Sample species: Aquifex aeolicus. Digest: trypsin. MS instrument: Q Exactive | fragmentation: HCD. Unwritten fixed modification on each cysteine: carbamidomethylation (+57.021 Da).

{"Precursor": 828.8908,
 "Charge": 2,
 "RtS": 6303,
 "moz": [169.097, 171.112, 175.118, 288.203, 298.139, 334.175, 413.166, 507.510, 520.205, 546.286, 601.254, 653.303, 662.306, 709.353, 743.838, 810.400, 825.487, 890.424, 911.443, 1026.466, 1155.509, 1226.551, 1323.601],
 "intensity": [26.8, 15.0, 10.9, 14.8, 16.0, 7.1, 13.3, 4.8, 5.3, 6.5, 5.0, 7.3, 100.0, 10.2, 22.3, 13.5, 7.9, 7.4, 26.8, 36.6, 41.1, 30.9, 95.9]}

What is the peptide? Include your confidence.
1. GIYPAEDTTYEELR - 0.99

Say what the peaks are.
y11^2+ 662.306, y11 1323.601, y9 1155.509, y8 1026.466, y10 1226.551, internal-PA 169.097, y7 911.443, y12^2+ 743.838, internal-PAE 298.139, b2 171.112, y2 288.203, y6 810.400, internal-PAED 413.166, y1 175.118, y5 709.353, y11-H2O^2+ 653.303, b3 334.175, y4 546.286

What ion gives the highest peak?
Ion y11^2+ is the peak at m/z 662.306: the last 11 residues (PAEDTTYEELR), charge 2+.

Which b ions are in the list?
b2 and b3.

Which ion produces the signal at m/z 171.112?
The ion at m/z 171.112 is b2, corresponding to the first 2 residues (GI), charge 1+.